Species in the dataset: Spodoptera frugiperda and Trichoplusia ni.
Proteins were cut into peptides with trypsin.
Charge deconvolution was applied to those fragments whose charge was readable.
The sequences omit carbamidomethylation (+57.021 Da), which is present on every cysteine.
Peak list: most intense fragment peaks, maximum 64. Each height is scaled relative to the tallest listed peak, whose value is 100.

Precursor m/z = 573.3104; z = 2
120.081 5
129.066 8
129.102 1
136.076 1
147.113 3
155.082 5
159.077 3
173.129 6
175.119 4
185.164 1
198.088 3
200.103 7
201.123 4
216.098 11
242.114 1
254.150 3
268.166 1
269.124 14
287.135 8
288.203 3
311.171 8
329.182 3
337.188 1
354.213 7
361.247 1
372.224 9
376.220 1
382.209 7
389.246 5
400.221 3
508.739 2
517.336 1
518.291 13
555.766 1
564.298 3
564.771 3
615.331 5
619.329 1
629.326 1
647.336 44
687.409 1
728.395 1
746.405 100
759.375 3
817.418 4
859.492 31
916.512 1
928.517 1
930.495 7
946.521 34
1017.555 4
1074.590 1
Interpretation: AGASIVEETLR - 0.99
Chemical formula: C48H84N14O18; Calculated monoisotopic mass: 1144.6088 Da; Error: -2.2 ppm; Cleavages seen: 10 of 10; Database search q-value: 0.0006; Protein: Ribosomal RNA processing protein 1 homolog (LOC113502729, A0A7E5WHI2); Protein positions: 425-435; Species: Trichoplusia ni; Residues whose order the peaks leave open: none
What each peak is: b2+ (129.066), internal AS (159.077), internal SI-CO (173.129), y1+ (175.119), internal GAS-H2O (198.088), b3+ (200.103), internal SI (201.123), internal GAS (216.098), b4-H2O+ (269.124), b4+ (287.135), y2+ (288.203), internal GASI (329.182), y3-NH3+ (372.224), b5-H2O+ (382.209), y3+ (389.246), b5+ (400.221), y4+ (518.291), y5-H2O+ (629.326), y5+ (647.336), y6-H2O+ (728.395), y6+ (746.405), y7+ (859.492), y8-H2O+ (928.517), y8+ (946.521), y9+ (1017.555), y10+ (1074.590)